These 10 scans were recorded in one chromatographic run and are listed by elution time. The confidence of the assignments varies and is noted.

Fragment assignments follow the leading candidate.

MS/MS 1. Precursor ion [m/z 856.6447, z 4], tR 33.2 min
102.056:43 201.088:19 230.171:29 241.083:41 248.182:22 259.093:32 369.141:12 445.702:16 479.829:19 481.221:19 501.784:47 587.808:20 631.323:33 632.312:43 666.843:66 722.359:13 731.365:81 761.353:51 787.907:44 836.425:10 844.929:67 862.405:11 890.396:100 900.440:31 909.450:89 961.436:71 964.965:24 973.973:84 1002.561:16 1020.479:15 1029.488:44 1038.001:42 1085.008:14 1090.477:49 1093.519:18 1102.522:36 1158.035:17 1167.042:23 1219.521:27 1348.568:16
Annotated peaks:
890.396: b(6)
909.450: y(14)(2+)
973.973: y(15)(2+)
731.365: y(11)(2+)
961.436: b(7)
844.929: y(13)(2+)
666.843: y(10)(2+)
761.353: b(5)
1090.477: b(8)
501.784: y(6)(2+)
787.907: y(12)(2+)
1029.488: y(16)-17(2+)
632.312: b(4)
102.056: immonium E
1038.001: y(16)(2+)
241.083: int EE-18
1102.522: y(17)(2+)
631.323: y(9)(2+)
259.093: int EE
900.440: y(14)-18(2+)
230.171: cleaved tag
1219.521: b(9)
964.965: y(15)-18(2+)
1167.042: y(18)(2+)
587.808: y(8)(2+)
201.088: int EA
1093.519: y(17)-18(2+)
1158.035: y(18)-18(2+)
1348.568: b(10)
1002.561: y(6)
722.359: y(11)-18(2+)
862.405: a(6)
Matches:
#1 [TMT6plex]-TEGDEEAEEEQEENLEASGDYK[TMT6plex]YSGR picked at isotope +1	near certain
Elemental formula: C136[13C]8H218N34[15N]2O60
Calculated mass: 3421.5323 Da
Explained intensity: 91%
Protein's organism: Homo sapiens
Observed mass: 3422.550 Da (M+1 peak)

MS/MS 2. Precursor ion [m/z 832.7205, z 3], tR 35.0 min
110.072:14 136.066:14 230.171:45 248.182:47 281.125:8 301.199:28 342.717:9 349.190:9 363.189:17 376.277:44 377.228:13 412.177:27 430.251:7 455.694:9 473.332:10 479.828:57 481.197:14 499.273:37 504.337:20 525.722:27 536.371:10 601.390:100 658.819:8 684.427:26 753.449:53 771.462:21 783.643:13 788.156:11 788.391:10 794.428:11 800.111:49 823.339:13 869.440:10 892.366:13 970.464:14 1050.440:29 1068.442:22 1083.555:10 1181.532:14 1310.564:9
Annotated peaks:
601.390: y(3)
230.171: cleaved tag
376.277: y(1)
499.273: b(3)-98
1050.440: b(8)-18
301.199: y(3)(2+)
684.427: y(4)-98
1068.442: b(8)
771.462: y(5)-98
504.337: y(2)
1181.532: b(9)
970.464: b(8)-98
823.339: b(5)
892.366: b(6)-18
1083.555: b(9)-98
869.440: y(5)
342.717: y(4)-98(2+)
1310.564: b(10)
430.251: b(2)
Matches:
#1 [TMT6plex]-AES[Phospho]PESSAIESTQST[Phospho]PQK[TMT6plex] picked at isotope +1	very likely
Elemental formula: C92[13C]8H167N23[15N]2O44P2
Calculated mass: 2494.1283 Da
Explained intensity: 52%
Protein's organism: Homo sapiens
Observed mass: 2495.140 Da (M+1 peak)

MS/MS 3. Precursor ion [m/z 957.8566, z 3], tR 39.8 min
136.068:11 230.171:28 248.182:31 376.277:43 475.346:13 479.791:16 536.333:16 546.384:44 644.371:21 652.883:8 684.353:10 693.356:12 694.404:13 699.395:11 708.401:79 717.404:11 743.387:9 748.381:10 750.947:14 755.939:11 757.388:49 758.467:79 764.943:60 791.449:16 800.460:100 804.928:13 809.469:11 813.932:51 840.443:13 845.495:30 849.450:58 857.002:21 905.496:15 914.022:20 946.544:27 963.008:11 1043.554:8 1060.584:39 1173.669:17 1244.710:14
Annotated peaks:
800.460: b(11)-98(2+)
708.401: b(9)-98(2+)
758.467: y(5)
764.943: b(10)-98(2+)
849.450: b(11)(2+)
813.932: b(10)(2+)
757.388: b(9)(2+)
546.384: y(3)
376.277: y(1)
1060.584: y(8)
845.495: y(6)
230.171: cleaved tag
946.544: y(7)
857.002: b(12)-98(2+)
914.022: b(13)-98(2+)
1173.669: y(9)
536.333: b(6)-98(2+)
479.791: b(5)-98(2+)
1244.710: y(10)
475.346: y(2)
804.928: b(10)-18(2+)
840.443: b(11)-18(2+)
693.356: b(8)(2+)
963.008: b(13)(2+)
684.353: b(8)-18(2+)
748.381: b(9)-18(2+)
1043.554: y(8)-17
Matches:
#1 [TMT6plex]-TK[TMT6plex]SNS[Phospho]LSEQLAINTSPDAVK[TMT6plex] picked at isotope +1	toss-up
#2 [TMT6plex]-T[Phospho]K[TMT6plex]SNSLSEQLAINTSPDAVK[TMT6plex] picked at isotope +1	long shot
#3 [TMT6plex]-TK[TMT6plex]S[Phospho]NSLSEQLAINTSPDAVK[TMT6plex] picked at isotope +1	long shot
Protein's organism: Homo sapiens
Observed mass: 2870.548 Da (M+1 peak)

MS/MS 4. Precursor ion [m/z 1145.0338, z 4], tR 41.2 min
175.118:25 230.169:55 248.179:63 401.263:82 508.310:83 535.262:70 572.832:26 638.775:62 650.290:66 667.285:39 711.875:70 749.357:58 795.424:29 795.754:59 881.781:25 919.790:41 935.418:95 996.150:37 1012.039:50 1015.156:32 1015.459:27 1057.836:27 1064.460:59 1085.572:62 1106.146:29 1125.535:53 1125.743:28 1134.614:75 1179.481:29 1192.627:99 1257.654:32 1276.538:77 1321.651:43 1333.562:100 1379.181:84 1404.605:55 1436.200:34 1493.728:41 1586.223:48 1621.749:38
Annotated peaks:
1192.627: b(14)(2+)
1379.181: b(17)(2+)
508.310: b(5)(2+)
401.263: b(3)(2+)
711.875: b(8)(2+)
1085.572: b(12)(2+)
795.754: b(14)(3+) isotope
230.169: cleaved tag
1012.039: b(11)(2+)
919.790: b(17)(3+)
1493.728: b(20)(2+)
996.150: b(20)(3+)
1436.200: b(19)(2+)
1015.156: b(21)(3+)
795.424: b(14)(3+)
1057.836: b(22)(3+)
572.832: b(6)(2+)
175.118: y(1)
Matches:
#1 [+229.1629]-K[+229.1629]VDVDEYDENK[+229.1629]FVDEEDGGDGQAGPDEGEVDSC[+58.0055]LR picked at isotope +1	very likely
Protein's organism: Homo sapiens
Observed mass: 4576.106 Da (M+1 peak)

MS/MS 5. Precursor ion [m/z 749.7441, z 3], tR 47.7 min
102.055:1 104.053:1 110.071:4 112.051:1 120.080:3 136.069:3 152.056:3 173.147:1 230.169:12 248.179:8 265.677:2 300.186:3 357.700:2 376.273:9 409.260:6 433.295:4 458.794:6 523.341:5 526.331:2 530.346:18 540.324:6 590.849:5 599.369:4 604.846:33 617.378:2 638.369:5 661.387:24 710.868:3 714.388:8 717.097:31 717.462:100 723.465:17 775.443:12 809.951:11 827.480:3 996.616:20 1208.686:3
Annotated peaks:
604.846: b(6)(2+)
661.387: b(7)(2+)
530.346: y(3)
230.169: cleaved tag
775.443: b(9)(2+)
809.951: b(10)-98(2+)
376.273: y(1)
714.388: y(5)-98
409.260: b(3)(2+)
540.324: b(5)(2+)
458.794: b(4)(2+)
599.369: y(4)-98
433.295: y(2)
827.480: y(6)-98
1208.686: b(6)
300.186: y(4)-98(2+)
357.700: y(5)-98(2+)
265.677: y(3)(2+)
102.055: immonium E
Matches:
#1 [TMT6plex]-TK[TMT6plex]EVYELLDS[Phospho]PGK[TMT6plex] picked at isotope +1	near certain
Elemental formula: C90[13C]12H168N18[15N]3O32P
Calculated mass: 2245.2216 Da
Explained intensity: 44%
Protein's organism: Homo sapiens
Observed mass: 2246.210 Da (M+1 peak)

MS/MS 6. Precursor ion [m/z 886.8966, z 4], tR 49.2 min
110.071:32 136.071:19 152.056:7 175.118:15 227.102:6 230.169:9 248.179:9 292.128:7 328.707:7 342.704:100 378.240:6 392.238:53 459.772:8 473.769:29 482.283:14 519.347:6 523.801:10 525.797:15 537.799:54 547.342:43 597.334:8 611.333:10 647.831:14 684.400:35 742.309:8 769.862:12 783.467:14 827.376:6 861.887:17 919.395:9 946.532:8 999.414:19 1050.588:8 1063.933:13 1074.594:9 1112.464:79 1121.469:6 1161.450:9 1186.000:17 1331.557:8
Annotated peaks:
342.704: b(4)(2+)
537.799: b(7)(2+)
392.238: b(5)(2+)
547.342: b(3)
684.400: b(4)
110.071: immonium H
473.769: b(6)(2+)
861.887: y(12)-98(2+)
525.797: y(6)(2+)
175.118: y(1)
783.467: b(5)
647.831: y(8)(2+)
769.862: y(10)(2+)
611.333: b(8)(2+)
230.169: cleaved tag
919.395: y(13)-98(2+)
1074.594: b(7)
946.532: b(6)
1050.588: y(6)
292.128: int YQ
519.347: a(3)
827.376: y(11)(2+)
227.102: int PE
Matches:
#1 [+229.1629]-FGIHVYQFPEC[+58.0055]DS[+79.9663]DEDEDFK[+229.1629]QQDR picked at isotope +1	very likely
Protein's organism: Homo sapiens
Observed mass: 3543.557 Da (M+1 peak)

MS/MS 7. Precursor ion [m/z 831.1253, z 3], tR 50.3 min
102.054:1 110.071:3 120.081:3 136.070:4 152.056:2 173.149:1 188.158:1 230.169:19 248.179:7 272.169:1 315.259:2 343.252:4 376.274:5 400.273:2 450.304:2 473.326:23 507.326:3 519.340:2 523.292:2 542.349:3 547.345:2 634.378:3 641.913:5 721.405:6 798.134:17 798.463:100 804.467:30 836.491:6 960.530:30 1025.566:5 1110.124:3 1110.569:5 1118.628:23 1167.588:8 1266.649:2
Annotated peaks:
798.463: parent-98(3+) isotope
960.530: b(14)-98(2+)
473.326: y(2)
230.169: cleaved tag
798.134: parent-98(3+)
1167.588: b(9)
721.405: b(5)
836.491: y(11)-98(2+)
1110.569: b(8)
1025.566: y(15)-98(2+)
376.274: y(1)
641.913: y(8)-98(2+)
343.252: b(1)
507.326: y(5)-98(2+)
120.081: immonium F
634.378: b(4)
542.349: y(3)-98
547.345: b(3)
315.259: a(1)
400.273: b(2)
450.304: y(4)-98(2+)
1266.649: b(10)
102.054: immonium E
Matches:
#1 [TMT6plex]-LGFSSPYEGVLNK[TMT6plex]S[Phospho]PK[TMT6plex] picked at isotope +1	near certain
Elemental formula: C103[13C]12H184N22[15N]3O33P
Calculated mass: 2489.3540 Da
Explained intensity: 76%
Protein's organism: Homo sapiens
Observed mass: 2490.354 Da (M+1 peak)

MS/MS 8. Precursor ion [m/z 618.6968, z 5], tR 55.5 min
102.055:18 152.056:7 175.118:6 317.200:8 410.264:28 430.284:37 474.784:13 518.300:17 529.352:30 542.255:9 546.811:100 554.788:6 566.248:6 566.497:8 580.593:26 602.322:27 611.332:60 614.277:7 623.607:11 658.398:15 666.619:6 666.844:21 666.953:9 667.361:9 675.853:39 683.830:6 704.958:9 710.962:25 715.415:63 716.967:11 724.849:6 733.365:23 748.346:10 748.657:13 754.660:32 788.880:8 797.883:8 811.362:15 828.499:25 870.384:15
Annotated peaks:
546.811: y(8)(2+)
715.415: b(5)
611.332: y(9)(2+)
675.853: y(10)(2+)
430.284: b(2)
754.660: y(17)(3+)
529.352: b(3)
410.264: y(5)(2+)
602.322: y(9)-18(2+)
828.499: b(6)
733.365: y(11)(2+)
666.844: y(10)-18(2+)
102.055: immonium E
518.300: y(7)(2+)
811.362: y(19)(3+)
658.398: b(4)
474.784: y(6)(2+)
716.967: y(16)(3+)
788.880: y(12)-18(2+)
797.883: y(12)(2+)
317.200: b(1)
175.118: y(1)
724.849: y(11)-17(2+)
Matches:
#1 [TMT6plex]-SIVEGIIEEEEEDEEGSESISK[TMT6plex]R and a calcium ion in place of two protons (+37.947 Da), position not fixed by the fragments	very likely
Protein's organism: Homo sapiens
Observed mass: 3088.448 Da

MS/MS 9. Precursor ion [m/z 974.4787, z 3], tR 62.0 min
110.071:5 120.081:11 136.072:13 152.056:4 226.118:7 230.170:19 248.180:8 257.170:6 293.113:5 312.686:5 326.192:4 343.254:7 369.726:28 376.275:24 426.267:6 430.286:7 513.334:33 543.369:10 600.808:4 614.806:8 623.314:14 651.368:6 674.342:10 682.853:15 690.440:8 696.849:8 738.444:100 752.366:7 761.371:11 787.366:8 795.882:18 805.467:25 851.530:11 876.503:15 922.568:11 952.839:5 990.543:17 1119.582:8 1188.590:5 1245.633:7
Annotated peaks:
738.444: y(4)
513.334: y(2)
369.726: y(4)(2+)
805.467: b(5)
376.275: y(1)
230.170: cleaved tag
990.543: b(7)
876.503: b(6)
120.081: immonium F
922.568: y(6)
851.530: y(5)
543.369: b(3)
690.440: b(4)
1119.582: b(8)
226.118: int PQ
1245.633: b(10)-98
430.286: b(2)
343.254: b(1)
426.267: y(5)(2+)
257.170: y(2)(2+)
110.071: immonium H
293.113: int YE
312.686: y(3)-17(2+)
Matches:
#1 [TMT6plex]-LSIFDANES[Phospho]GFESYEALPQHK[TMT6plex] picked at isotope +1	very likely
#2 [TMT6plex]-LSIFDANESGFES[Phospho]YEALPQHK[TMT6plex] picked at isotope +1	long shot
Elemental formula: C123[13C]8H197N28[15N]2O43P
Calculated mass: 2919.4098 Da
Explained intensity: 72%
Protein's organism: Homo sapiens
Observed mass: 2920.414 Da (M+1 peak)

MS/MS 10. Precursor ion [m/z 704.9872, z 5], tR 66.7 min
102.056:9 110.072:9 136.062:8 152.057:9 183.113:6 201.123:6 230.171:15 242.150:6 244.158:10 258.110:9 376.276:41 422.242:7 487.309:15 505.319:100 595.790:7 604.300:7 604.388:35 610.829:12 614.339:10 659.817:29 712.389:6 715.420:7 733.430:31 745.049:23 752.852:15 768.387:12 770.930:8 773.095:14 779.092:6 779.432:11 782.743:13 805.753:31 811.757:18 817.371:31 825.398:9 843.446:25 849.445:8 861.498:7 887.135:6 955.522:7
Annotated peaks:
505.319: y(2)
376.276: y(1)
604.388: y(3)
817.371: b(11)(2+)
733.430: y(4)
659.817: b(9)(2+)
745.049: b(14)(3+)
811.757: b(16)(3+)
487.309: y(2)-18
752.852: b(10)(2+)
230.171: cleaved tag
782.743: b(15)(3+)
768.387: b(11)-98(2+)
610.829: b(9)-98(2+)
244.158: y(2)-18(2+)
614.339: b(4)-98
102.056: immonium E
825.398: b(5)
110.072: immonium H
258.110: int QE
849.445: b(17)(3+)
422.242: y(5)-18(2+)
955.522: b(7)-98
715.420: y(4)-18
595.790: b(8)(2+)
861.498: y(5)
183.113: int SL-18
887.135: b(18)(3+)
242.150: int LQ
201.123: int SL
Matches:
#1 [TMT6plex]-S[Phospho]DSLILDHQWELEK[TMT6plex]LSLLQEVEK[TMT6plex] picked at isotope +1	toss-up
#2 [TMT6plex]-SDS[Phospho]LILDHQWELEK[TMT6plex]LSLLQEVEK[TMT6plex] picked at isotope +1	toss-up
Protein's organism: Homo sapiens
Observed mass: 3519.900 Da (M+1 peak)

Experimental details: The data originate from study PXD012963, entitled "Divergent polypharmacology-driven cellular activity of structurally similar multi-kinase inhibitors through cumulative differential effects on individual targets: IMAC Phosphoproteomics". This one is from Homo sapiens. The study compares two structurally related multi-kinase inhibitors, foretinib and cabozantinib, in lung cancer cells to explain their different anticancer activity. This dataset holds IMAC phosphoproteomics of H1155 cells treated with either drug or DMSO in duplicate, with all six samples combined in one TMT 6-plex pool and split into fractions. Sample details: strain: NCI-H1155; material: cells; health: lung cancer cell line; dose: 1 µM; time: 3 h; extract: IMAC phosphopeptide enrichment; tmt channels: DMSO vehicle, foretinib, cabozantinib (duplicates each). Peptides were produced with trypsin as the protease. The measurements were made on Q Exactive.